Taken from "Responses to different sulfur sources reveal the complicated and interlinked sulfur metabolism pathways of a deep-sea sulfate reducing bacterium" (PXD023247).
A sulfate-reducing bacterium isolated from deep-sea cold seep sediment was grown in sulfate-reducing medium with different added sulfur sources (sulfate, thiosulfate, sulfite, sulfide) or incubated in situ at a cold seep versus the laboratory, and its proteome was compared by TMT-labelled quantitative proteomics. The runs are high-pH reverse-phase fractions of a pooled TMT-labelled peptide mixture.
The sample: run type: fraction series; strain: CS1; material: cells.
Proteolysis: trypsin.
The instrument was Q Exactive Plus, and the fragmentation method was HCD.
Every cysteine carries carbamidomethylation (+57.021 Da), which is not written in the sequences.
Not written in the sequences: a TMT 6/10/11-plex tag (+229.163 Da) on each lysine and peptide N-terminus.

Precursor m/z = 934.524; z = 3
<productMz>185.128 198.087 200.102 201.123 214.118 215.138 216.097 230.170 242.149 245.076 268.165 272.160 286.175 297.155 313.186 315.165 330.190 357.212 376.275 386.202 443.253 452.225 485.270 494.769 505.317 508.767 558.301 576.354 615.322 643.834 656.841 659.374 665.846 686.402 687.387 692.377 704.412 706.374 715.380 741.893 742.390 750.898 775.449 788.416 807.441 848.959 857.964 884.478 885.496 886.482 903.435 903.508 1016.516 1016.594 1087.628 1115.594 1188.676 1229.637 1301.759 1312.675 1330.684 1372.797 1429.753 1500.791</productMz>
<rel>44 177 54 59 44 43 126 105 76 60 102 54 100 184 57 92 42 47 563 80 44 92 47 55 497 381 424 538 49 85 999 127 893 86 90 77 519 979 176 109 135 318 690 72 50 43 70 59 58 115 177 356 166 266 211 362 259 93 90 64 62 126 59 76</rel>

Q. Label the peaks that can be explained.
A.
- y1+ +K, 376.275
- y2+ +E, 505.317
- y3+ +A, 576.354
- y4+ +Q, 704.412
- y5+ +A, 775.449
- y6+ +Q, 903.508
- y7+ +I, 1016.594
- y8+ +A, 1087.628
- y9+ +T, 1188.676
- y10+ +I, 1301.759
- y11+ +A, 1372.797
- b4+, 659.374
- b5+ +E, 788.416
- b6+ +D, 903.435
- b8+ +IV, 1115.594
- b9+ +N, 1229.637
- b10+ +T, 1330.684
- b11+ +V, 1429.753
- b12+ +A, 1500.791
- y4-H2O+, 686.402
- y4-NH3+, 687.387
- y6-H2O+, 885.496
- y6-NH3+, 886.482
- y6-H2O++, 443.253
- b10-H2O+, 1312.675
- internal AI, 185.128
- internal NT-H2O, 198.087
- internal QA, 200.102
- internal TV, 201.123
- internal VN, 214.118
- internal IT, 215.138
- internal NT, 216.097
- internal IQ, 242.149
- internal ED, 245.076
- internal AIT-H2O, 268.165
- internal TVA, 272.160
- internal AIT, 286.175
- internal VNT-H2O, 297.155
- internal AIQ, 313.186
- internal VNT, 315.165
- internal AITA, 357.212
- internal NTVA, 386.202
- tag ion, 230.170

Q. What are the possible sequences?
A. {"GCLVEDIVNTVAITAIQAQAEK": "99%"}

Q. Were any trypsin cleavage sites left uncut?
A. No.